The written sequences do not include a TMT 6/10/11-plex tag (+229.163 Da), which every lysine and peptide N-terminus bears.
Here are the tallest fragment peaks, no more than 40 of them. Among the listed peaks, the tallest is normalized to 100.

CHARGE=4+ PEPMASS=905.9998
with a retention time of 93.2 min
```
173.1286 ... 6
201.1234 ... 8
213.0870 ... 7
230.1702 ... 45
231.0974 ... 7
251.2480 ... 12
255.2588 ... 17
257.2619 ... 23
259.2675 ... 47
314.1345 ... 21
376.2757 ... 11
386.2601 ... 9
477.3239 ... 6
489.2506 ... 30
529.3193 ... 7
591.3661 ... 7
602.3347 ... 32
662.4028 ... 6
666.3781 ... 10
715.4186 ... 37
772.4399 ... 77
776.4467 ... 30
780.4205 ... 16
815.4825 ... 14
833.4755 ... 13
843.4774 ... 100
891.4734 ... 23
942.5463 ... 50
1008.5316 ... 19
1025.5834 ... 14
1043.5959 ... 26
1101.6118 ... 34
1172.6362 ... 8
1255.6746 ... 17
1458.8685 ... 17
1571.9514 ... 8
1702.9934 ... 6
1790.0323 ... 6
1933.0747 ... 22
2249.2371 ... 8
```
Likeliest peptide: GSDILGAVTETVSDIGSSMIKPIDNANTK - 0.99
Calculated mass: 3619.9587 Da; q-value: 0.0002; Neutral mass: 3619.970 Da; Residues whose order the peaks leave open: G1-D3, T11-V12, S13-S17, P22-I23
Assigned peaks:
| m/z | ion |
|---|---|
| 173.13 | VT-CO internal |
| 201.12 | VT internal |
| 213.09 | TE-H2O internal |
| 230.17 | whole tag |
| 231.10 | TE internal |
| 376.28 | y1 |
| 477.32 | y2 |
| 489.25 | b3 |
| 591.37 | y3 |
| 602.33 | b4 |
| 662.40 | y4 |
| 715.42 | b5 |
| 772.44 | b6 |
| 776.45 | y5 |
| 815.48 | a7 |
| 843.48 | b7 |
| 891.47 | y6 |
| 942.55 | b8 |
| 1025.58 | b9-H2O |
| 1043.60 | b9 |
| 1101.61 | y8 |
| 1172.64 | b10 |
| 1255.67 | b11-H2O |
| 1458.87 | y9 |
| 1571.95 | y10 |
| 1702.99 | y11 |
| 1790.03 | y12 |
| 2249.24 | y17 |

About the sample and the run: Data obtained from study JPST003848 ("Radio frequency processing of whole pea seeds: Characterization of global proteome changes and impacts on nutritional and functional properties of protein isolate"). Taxon: Lathyrus oleraceus subsp. oleraceus. The sample: material: seed protein isolate. Cleavage enzyme: trypsin. Mass spectrometer used: Q Exactive.